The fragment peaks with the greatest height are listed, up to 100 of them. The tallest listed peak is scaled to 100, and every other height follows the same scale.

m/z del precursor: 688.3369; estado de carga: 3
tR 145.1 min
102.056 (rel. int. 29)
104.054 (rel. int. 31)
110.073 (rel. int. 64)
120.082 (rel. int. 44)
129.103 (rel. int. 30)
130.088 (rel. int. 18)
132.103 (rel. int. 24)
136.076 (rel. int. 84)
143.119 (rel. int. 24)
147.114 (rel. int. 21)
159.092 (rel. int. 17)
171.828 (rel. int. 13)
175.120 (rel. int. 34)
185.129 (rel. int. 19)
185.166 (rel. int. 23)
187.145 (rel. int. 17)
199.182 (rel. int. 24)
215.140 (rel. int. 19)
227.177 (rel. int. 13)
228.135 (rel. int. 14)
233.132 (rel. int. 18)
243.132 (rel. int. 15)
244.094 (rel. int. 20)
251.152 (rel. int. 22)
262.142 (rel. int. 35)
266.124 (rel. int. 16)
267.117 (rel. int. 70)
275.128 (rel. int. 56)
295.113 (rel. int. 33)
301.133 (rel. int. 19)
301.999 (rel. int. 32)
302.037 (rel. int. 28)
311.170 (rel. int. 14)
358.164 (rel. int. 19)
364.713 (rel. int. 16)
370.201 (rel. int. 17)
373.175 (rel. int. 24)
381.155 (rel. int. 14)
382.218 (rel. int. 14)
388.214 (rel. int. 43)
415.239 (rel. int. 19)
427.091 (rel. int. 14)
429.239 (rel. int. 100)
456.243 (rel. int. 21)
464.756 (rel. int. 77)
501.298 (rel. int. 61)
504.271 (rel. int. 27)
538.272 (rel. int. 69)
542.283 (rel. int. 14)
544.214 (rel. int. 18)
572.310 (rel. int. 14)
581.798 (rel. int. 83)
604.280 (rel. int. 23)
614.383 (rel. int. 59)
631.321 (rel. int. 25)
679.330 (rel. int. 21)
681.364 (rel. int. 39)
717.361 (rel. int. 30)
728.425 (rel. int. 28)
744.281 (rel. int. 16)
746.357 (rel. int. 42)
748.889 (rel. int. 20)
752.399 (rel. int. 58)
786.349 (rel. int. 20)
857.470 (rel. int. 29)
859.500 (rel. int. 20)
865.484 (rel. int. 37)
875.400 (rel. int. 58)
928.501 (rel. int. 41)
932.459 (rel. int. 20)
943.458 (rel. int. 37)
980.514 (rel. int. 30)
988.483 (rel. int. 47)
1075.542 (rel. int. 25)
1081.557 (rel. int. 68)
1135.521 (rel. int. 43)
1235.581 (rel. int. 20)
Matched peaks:
y1 +L 132.103
y6 631.321
y7 +D 746.357
y8 +E 875.400
y9 +L 988.483
y10 +M(+15.99) 1135.521
b2 +HH 275.128
b3 +L 388.214
b4 +I 501.298
b4(2+) 251.152
b5 +I 614.383
b6 +N 728.425
b6(2+) 364.713
b7 +E 857.470
b7(2+) 429.239
b8 +A 928.501
b8(2+) 464.756
b9 +M(+15.99) 1075.542
b9(2+) 538.272
y2-H2O 185.129
b3-H2O 370.201
b8-NH3(2+) 456.243
internal LI-CO 199.182
internal LI 227.177
internal IN 228.135
internal NE 244.094
internal HY 301.133
internal LED 358.164
internal DAGH 381.155
immonium E 102.056
immonium M 104.054
immonium H 110.073
immonium Y 136.076
Proposed sequence: HHLIINEAM(+15.99)LEDAGHYAL
Probability: 0.99
Modifications: oxidation on M9; Molecular formula: C91H139N25O28S; Share of listed intensity explained: 51%; Backbone bonds with an ion: 12 of 17; Source protein: Myosin-binding protein C, cardiac-type (MYBPC3, Q14896); Residues: 510-527; Organism: Homo sapiens; Precursor neutral mass: 2061.989 Da; Residues the ladder does not order: A13-A17

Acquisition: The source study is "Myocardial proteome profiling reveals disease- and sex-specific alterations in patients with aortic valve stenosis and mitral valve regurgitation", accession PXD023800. Sample organism: Homo sapiens. The sample: run type: pooled QC; method: Q Exactive HF-X, label-free data-dependent acquisition, unfractionated. The protein sample was treated with trypsin for digestion. Fragment ions were generated by HCD.